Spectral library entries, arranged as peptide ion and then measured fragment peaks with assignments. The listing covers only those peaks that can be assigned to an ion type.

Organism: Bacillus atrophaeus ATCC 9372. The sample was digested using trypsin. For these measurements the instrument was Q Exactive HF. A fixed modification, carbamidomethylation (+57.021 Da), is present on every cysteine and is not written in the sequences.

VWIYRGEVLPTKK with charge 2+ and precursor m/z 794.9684
129.102, Intensität 52 <y1-H2O>
130.086, Intensität 9 <y1-NH3>
147.112, Intensität 11 <y1>
199.108, Intensität 9 <internal-PT>
212.140, Intensität 10 <internal-TK-H2O>
230.149, Intensität 8 <internal-TK>
275.206, Intensität 23 <y2>
286.153, Intensität 14 <b2>
327.202, Intensität 35 <internal-PTK>
473.309, Intensität 46 <y4>
785.958, Intensität 12 <precursor-H2O 2+>
786.456, Intensität 13 <precursor-H2O 2+ iso1>
904.461, Intensität 14 <b7>
1003.526, Intensität 24 <b8>
1088.612, Intensität 21 <a9>
1116.614, Intensität 100 <b9>
1314.716, Intensität 20 <b11>
P(correct): 99%

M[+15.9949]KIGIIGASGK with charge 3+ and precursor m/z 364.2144
84.081, Intensität 26 <imm K-NH3>
86.097, Intensität 100 <imm L/I>
129.102, Intensität 16 <y1-H2O>
130.086, Intensität 6 <y1-NH3>
143.117, Intensität 4 <internal-IG-CO>
147.112, Intensität 15 <y1>
171.112, Intensität 3 <internal-IG>
186.123, Intensität 4 <y2-H2O>
204.134, Intensität 16 <y2>
276.136, Intensität 4 <b2>
291.164, Intensität 21 <y3>
362.201, Intensität 7 <y4>
389.222, Intensität 3 <b3>
419.224, Intensität 47 <y5>
446.239, Intensität 12 <b4>
495.329, Intensität 5 <b5-CH4SO>
514.302, Intensität 6 <y6-H2O>
532.310, Intensität 10 <y6>
559.326, Intensität 21 <b5>
P(correct): 99%

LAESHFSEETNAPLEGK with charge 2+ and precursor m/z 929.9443
204.134, Intensität 31 <y2>
315.165, Intensität 17 <y3-H2O>
333.178, Intensität 19 <y3>
340.188, Intensität 13 <internal-PLE>
372.166, Intensität 14 <internal-SHF>
510.264, Intensität 23 <a5>
520.258, Intensität 11 <b5-H2O>
538.261, Intensität 29 <b5>
543.313, Intensität 100 <y5>
685.327, Intensität 33 <b6>
729.856, Intensität 15 <y13 2+>
772.365, Intensität 18 <b7>
773.359, Intensität 19 <y14 2+>
829.450, Intensität 17 <y8>
837.893, Intensität 14 <y15 2+>
920.927, Intensität 18 <precursor-H2O 2+>
1030.428, Intensität 12 <b9>
1174.553, Intensität 36 <y11>
1316.578, Intensität 59 <b12>
1321.609, Intensität 21 <y12>
P(correct): 99%